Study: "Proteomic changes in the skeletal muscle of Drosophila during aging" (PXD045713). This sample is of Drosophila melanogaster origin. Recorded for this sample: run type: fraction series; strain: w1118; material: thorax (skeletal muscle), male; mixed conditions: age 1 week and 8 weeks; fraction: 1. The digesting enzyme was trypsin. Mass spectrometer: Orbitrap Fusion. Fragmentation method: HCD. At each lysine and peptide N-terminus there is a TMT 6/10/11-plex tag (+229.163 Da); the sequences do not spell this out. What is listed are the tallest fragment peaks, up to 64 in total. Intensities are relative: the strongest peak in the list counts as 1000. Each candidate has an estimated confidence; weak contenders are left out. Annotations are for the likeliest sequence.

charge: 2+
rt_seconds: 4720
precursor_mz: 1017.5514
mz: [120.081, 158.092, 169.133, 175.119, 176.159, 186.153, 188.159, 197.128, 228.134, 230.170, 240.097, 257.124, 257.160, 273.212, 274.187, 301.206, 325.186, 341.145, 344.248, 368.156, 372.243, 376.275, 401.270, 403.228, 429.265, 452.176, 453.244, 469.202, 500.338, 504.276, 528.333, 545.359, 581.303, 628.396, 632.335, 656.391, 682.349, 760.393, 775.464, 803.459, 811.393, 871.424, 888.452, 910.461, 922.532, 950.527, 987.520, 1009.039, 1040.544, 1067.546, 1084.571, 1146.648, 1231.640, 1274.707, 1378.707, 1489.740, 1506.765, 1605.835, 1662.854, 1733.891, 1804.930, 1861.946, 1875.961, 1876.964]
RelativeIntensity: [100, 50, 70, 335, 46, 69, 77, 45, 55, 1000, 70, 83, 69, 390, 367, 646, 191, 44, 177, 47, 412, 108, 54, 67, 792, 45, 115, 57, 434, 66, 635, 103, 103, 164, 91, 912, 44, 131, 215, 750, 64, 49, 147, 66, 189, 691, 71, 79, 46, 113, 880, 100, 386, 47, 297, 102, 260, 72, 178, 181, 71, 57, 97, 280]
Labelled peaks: y1 175.119, y2 274.187, y3 403.228, y4 504.276, y5 632.335, y6 760.393, y7 888.452, y8 987.520, y9 1084.571, y10 1231.640, y11 1378.707, y12 1506.765, y13 1605.835, y14 1662.854, y15 1733.891, b1 301.206, b2 372.243, b3 429.265, b4 528.333, b5 656.391, b6 803.459, b7 950.527, b9 1146.648, b10 1274.707, y1-NH3 158.092, y2-NH3 257.160, y7-NH3 871.424, y9-NH3 1067.546, y12-NH3 1489.740, a1 273.212, a2 344.248, a3 401.270, a4 500.338, a5 628.396, a6 775.464, a7 922.532, precursor-NH3++ 1009.039, internal-PV-CO 169.133, internal-PV 197.128, internal-VQ 228.134, internal-QQ 257.124, internal-PVQ 325.186, internal-PVQQ 453.244, internal-PVQQQ 581.303, internal-PVQQQT 682.349, F immonium 120.081, intact tag 230.170
Match: AAGVQFFPVQQQTEVR [confident]
Modifications: only the fixed ones; Chemical formula: C89[13C]4H145N24[15N]O26; Calculated monoisotopic mass: 2033.0897 Da; Explained intensity: 90%; Cleavages seen: 15 of 15